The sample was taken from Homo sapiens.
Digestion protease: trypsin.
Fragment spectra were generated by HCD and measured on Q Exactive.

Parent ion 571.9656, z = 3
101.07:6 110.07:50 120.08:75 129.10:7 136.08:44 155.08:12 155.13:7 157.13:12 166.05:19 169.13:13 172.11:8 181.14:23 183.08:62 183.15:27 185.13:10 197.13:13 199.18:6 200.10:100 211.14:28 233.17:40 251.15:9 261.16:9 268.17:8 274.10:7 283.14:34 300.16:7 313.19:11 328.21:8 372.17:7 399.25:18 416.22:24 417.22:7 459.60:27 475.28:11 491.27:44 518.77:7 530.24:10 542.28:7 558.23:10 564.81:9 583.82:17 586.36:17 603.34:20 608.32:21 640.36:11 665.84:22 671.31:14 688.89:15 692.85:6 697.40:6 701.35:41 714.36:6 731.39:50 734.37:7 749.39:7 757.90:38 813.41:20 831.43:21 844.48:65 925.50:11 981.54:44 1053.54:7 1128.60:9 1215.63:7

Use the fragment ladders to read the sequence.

The precursor appears at m/z 571.9656 with charge 3+; its neutral mass is 1712.875 Da.

y series, reading in from the C-terminus, initial value water plus a proton (19.018):
y1 181.14: +162.12 = R(+6.02)
y2 328.21: +147.07 = F
y3 475.28: +147.07 = F
y4 603.34: +128.06 = Q
y5 731.39: +128.05 = Q
y6 844.48: +113.09 = L/I
y7 981.54: +137.06 = H
y8 1128.60: +147.06 = F
y9 1215.63: +87.03 = S
MH+ - last y ion: 498.25 = a gap, not read here

The b ions, taken from the N-terminus, build up from a proton (1.007):
b2 200.10: +199.09 = maybe A + Q; order not shown
b3 313.19: +113.09 = L/I

Between the cleavages of b 313.19 and y 1215.63, by the precursor mass: 186.07 = maybe W, or A + D, or E + G; order not shown

Result: [199.09 Da]L[186.07 Da]SFHLQQFFR(+6), incomplete where a mass is shown. Any L could be I.

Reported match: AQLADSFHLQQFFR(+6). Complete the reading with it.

199.09 Da is AQ, whose residues add up to 199.096.
186.07 Da is AD, whose residues add up to 186.064.
Whole peptide: calculated 1712.873 Da, measured 1712.875.

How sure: 99%
Marked peaks: 200.10 [b2], 120.08 [imm. F], 844.48 [y6], 183.08 [b2-NH3], 110.07 [imm. H], 731.39 [y5], 491.27 [y7^2], 981.54 [y7], 701.35 [y11^2], 757.90 [y12^2], 181.14 [y1], 665.84 [y10^2], 608.32 [y9^2], 603.34 [y4], 813.41 [y13-NH3^2], 157.13 [LA-CO internal], 313.19 [b3], 475.28 [y3], 185.13 [LA internal], 1128.60 [y8], 564.81 [y8^2], 251.15 [HL internal], 172.11 [a2], 328.21 [y2], 372.17 [SFH internal], 1215.63 [y9], 274.10 [ADS internal], 749.39 [y12-NH3^2], 300.16 [LAD internal], 692.85 [y11-NH3^2], 101.07 [imm. Q], 714.36 [y5-NH3]